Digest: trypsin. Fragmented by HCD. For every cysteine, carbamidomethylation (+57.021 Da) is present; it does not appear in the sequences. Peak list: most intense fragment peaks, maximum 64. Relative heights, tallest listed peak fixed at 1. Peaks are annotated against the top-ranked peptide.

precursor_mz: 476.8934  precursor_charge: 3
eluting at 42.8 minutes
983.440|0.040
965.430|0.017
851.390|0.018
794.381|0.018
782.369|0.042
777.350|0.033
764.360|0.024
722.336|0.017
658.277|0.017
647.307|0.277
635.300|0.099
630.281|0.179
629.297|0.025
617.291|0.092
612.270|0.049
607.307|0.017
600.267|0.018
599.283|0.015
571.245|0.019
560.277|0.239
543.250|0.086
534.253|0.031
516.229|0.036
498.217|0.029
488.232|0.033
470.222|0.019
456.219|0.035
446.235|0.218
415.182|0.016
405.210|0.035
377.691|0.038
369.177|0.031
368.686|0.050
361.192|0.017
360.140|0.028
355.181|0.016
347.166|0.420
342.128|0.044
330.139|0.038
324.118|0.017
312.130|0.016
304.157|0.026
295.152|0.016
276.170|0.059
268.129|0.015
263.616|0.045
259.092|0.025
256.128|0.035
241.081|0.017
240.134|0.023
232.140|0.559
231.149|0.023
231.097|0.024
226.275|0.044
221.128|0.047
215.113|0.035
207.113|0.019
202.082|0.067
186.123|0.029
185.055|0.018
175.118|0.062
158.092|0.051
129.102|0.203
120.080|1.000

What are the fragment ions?
120.08 (immonium F), 158.09 (y(1)-NH3), 175.12 (y(1)), 202.08 (internal-SN), 215.11 (y(2)-NH3), 231.10 (internal-ET), 232.14 (y(2)), 241.08 (internal-EE-H2O), 259.09 (internal-EE), 276.17 (b(2)), 330.14 (y(3)-NH3), 342.13 (internal-EET-H2O), 347.17 (y(3)), 360.14 (internal-EET), 405.21 (b(3)), 446.24 (y(4)), 488.23 (internal-KEET), 534.25 (b(4)), 543.25 (y(5)-NH3), 560.28 (y(5)), 607.31 (a(5)), 617.29 (b(5)-H2O), 629.30 (y(6)-H2O), 630.28 (y(6)-NH3), 635.30 (b(5)), 647.31 (y(6)), 764.36 (b(6)-H2O), 777.35 (y(7)-NH3), 782.37 (b(6)), 794.38 (y(7)), 851.39 (b(7)-H2O), 965.43 (b(8)-H2O), 983.44 (b(8))

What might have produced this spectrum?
{"FKEETFSNVDGR": "very likely"}

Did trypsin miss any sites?
Total missed: 1 (after K2).